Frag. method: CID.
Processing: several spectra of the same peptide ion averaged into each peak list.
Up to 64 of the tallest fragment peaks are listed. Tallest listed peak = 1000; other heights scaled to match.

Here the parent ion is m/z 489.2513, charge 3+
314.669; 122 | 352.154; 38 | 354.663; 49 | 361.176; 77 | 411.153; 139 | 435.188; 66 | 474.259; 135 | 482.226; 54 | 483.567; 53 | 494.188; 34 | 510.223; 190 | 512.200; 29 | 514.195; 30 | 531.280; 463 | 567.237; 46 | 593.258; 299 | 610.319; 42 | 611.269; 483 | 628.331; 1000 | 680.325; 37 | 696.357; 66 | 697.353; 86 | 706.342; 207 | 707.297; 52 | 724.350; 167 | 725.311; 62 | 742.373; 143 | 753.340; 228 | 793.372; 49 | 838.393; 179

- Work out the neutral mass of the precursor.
  M = (m/z − 1.00728) × 3 = 1464.732 Da.

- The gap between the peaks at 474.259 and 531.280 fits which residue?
  The interval measures 57.021 and matches glycine (G), residue mass 57.021.

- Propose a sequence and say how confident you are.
  GTHDVTINPGLEGR [0.99]

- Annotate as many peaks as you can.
  314.669 y6^2, 352.154 int(HDV), 361.176 y3, 411.153 b4, 474.259 y4, 482.226 a5, 483.567 prec-NH3^3, 510.223 b5, 531.280 y5, 593.258 b6-H2O, 610.319 y6-H2O, 611.269 b6, 628.331 y6, 696.357 a7, 706.342 b7-H2O, 724.350 b7, 742.373 y7, 838.393 b8

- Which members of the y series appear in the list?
  y3, y4, y5, y6 and y7.

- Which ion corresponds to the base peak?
  That peak, m/z 628.331, is y6: the last 6 residues (PGLEGR), charge 1+.

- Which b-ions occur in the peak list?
  b4, b5, b6, b7 and b8.